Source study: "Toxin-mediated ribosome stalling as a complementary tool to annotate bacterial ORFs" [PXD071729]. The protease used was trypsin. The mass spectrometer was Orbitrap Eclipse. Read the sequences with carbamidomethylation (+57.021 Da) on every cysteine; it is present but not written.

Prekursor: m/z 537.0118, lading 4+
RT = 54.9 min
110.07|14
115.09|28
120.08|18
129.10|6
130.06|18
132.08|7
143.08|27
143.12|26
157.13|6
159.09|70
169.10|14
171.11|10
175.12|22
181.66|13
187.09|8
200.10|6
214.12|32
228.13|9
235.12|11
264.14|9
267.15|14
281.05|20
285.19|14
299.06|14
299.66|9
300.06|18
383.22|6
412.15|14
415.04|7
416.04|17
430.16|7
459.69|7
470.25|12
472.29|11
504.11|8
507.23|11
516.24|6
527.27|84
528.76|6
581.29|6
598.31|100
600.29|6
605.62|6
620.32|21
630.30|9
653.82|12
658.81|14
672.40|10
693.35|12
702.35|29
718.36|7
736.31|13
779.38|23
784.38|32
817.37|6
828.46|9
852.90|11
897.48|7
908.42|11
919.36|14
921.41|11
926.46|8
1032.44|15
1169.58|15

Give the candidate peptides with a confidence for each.
AAAVQADDPHGTNLWAGSAHR
Certainty: confident

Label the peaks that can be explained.
imm. H 110.07, a2 115.09, b2 143.08, internal AV-CO 143.12, imm. W 159.09, internal AV 171.11, y1 175.12, y6 3+ 200.10, b3 214.12, internal VQ 228.13, internal PH 235.12, y5 2+ 264.14, y6 2+ 299.66, y3 383.22, internal QADD 430.16, y4 470.25, internal PHGTN 507.23, y5 527.27, y6 598.31, internal PHGTNL 620.32, y12 2+ 653.82, y13-H2O 2+ 693.35, y13 2+ 702.35, y7 784.38, y15 2+ 817.37, y16 2+ 852.90, y8 897.48, b19-H2O 2+ 908.42, y11 1169.58

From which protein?
Probable nitronate monooxygenase (Rv2781c, I6X5C5), residues 303 to 323.

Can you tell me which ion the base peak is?
The ion y6 accounts for m/z 598.31: the last 6 residues (AGSAHR), charge 1+.